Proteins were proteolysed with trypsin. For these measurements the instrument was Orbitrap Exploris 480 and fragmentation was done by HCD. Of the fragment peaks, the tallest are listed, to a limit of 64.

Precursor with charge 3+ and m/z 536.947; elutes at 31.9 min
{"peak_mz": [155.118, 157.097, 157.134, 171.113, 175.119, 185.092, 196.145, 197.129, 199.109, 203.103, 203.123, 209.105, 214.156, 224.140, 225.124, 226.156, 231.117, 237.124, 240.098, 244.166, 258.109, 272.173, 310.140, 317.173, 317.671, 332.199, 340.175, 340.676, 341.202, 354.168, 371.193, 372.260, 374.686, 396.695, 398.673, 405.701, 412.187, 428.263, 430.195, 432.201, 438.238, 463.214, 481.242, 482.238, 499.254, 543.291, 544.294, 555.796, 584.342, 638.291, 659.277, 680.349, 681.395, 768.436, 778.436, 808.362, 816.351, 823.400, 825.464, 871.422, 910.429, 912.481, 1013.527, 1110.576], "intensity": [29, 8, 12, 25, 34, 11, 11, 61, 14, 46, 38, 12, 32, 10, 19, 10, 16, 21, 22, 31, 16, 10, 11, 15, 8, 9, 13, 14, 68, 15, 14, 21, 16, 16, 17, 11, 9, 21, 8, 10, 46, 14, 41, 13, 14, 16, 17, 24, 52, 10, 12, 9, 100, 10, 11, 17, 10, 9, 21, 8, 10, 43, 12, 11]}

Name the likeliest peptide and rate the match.
QIEQPTSGSPPDKPK 99%

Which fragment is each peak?
int(SP-CO)	157.10
int(PT-CO)	171.11
int(SP)	185.09
int(PT)	199.11
a2	214.16
b2-H2O	224.14
b2-NH3	225.12
y2-H2O	226.16
int(EQ-H2O)	240.10
y2	244.17
int(EQ)	258.11
int(PPD)	310.14
y6-H2O^2	332.20
y6^2	341.20
b3-NH3	354.17
b3	371.19
y3	372.26
int(PTSGS)	430.20
int(PPDK)	438.24
b4-H2O	481.24
b4	499.25
y11^2	555.80
y5	584.34
y6	681.40
y7	768.44
b8-H2O	823.40
b9-H2O	910.43
y9	912.48
y10	1013.53
y11	1110.58

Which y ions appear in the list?
y2, y3, y5, y6, y7, y9, y10 and y11.